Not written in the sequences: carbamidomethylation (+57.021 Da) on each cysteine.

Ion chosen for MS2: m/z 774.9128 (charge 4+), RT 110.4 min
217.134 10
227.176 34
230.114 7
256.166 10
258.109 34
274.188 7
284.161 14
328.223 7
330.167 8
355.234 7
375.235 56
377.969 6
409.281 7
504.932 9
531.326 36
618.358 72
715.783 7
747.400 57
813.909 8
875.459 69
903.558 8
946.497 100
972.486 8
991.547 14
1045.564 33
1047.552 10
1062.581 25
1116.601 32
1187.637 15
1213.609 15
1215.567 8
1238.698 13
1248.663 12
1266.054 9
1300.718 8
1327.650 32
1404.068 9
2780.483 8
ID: ILTVEDHYLEGGLGEAVLAAVAQESGVTVR, probability 0.99
Mods: none | Monoisotopic mass: 3095.6139 Da | Mass error: +2.6 ppm | Intensity explained: 79% | Cleavages seen: 16 of 29 | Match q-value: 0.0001
Annotated peaks: 274.188 [y2+] | 375.235 [y3+] | 531.326 [y5+] | 618.358 [y6+] | 747.400 [y7+] | 875.459 [y8+] | 946.497 [y9+] | 1045.564 [y10+] | 1116.601 [y11+] | 1187.637 [y12+] | 1300.718 [y13+] | 227.176 [b2+] | 328.223 [b3+] | 1213.609 [b10+] | 1327.650 [b12+] | 813.909 [b15++] | 409.281 [b4-H2O+] | 230.114 [int(QE-CO)] | 256.166 [int(LAA)] | 258.109 [int(QE)] | 330.167 [int(TVE)] | 355.234 [int(AVLA)]

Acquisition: Cleaved with trypsin. Measurements were performed with Q Exactive as the instrument.